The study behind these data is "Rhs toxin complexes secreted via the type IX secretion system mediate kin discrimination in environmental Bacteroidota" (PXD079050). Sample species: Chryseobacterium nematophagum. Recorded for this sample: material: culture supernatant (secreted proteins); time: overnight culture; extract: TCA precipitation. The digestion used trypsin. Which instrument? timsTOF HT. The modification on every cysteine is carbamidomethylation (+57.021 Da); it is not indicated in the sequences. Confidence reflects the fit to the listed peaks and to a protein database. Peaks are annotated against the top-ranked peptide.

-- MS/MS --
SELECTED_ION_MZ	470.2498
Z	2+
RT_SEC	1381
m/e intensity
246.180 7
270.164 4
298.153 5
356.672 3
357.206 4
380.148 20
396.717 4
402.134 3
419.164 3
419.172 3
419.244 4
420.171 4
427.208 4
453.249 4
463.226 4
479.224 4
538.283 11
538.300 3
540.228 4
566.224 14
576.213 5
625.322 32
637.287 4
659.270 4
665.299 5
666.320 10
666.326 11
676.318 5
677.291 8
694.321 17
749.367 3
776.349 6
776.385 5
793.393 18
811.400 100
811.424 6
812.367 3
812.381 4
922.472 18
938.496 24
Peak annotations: 246.180 y2 +VK, 538.283 y4 +YE, 625.322 y5 +S, 811.400 y6 +W, 694.321 b5, 793.393 b6 +V, 298.153 b2-NH3, 676.318 b5-H2O, 677.291 b5-NH3, 776.349 b6-NH3, 666.326 a5, 380.148 int SYE, 566.224 int WSYE
Best match: KWSYEVK
Estimated confidence: 0.99
Calculated mass: 938.4862 Da; Mass error: -1.2 ppm; Intensity explained: 63%; Bond coverage: 5 of 6; Protein: ornithine aminotransferase (rocD, A0A3M7TM28); Residues: 125-131; Organism: Chryseobacterium nematophagum; Observed mass: 938.485 Da; Order not fixed by the main ion series: Y4-E5